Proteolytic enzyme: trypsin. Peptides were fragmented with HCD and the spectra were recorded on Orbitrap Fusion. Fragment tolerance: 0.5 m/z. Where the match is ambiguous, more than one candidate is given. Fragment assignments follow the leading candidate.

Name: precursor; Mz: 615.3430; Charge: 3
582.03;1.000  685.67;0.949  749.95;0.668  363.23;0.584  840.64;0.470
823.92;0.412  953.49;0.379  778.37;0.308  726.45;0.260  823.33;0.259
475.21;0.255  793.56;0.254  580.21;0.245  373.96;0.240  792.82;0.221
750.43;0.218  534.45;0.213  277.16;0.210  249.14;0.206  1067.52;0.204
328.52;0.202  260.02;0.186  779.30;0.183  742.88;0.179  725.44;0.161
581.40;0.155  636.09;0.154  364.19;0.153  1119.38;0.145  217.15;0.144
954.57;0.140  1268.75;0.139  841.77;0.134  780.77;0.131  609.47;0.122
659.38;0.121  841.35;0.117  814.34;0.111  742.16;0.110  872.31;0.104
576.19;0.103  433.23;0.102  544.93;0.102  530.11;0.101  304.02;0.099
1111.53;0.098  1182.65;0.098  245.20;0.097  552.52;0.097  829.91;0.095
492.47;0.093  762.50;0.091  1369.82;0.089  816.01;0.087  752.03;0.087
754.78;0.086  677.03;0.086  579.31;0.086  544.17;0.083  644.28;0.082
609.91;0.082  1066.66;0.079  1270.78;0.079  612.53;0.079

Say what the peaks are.
260.02	y(2)
363.23	y(6)^2
475.21	b(4)
576.19	b(5)
582.03	y(15)^3
609.47	parent-H2O^3
612.53	y(5)
685.67	y(12)^2
725.44	y(6)
749.95	y(13)^2
778.37	b(7)
779.30	b(7) iso1
792.82	b(14)^2
823.92	y(14)^2
840.64	y(7)
872.31	y(15)^2
953.49	y(8)
954.57	y(8) iso1
1066.66	y(9)
1119.38	b(10)
1268.75	y(11)
1369.82	y(12)

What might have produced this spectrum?
TPFETSDILDLRPVIK [99%]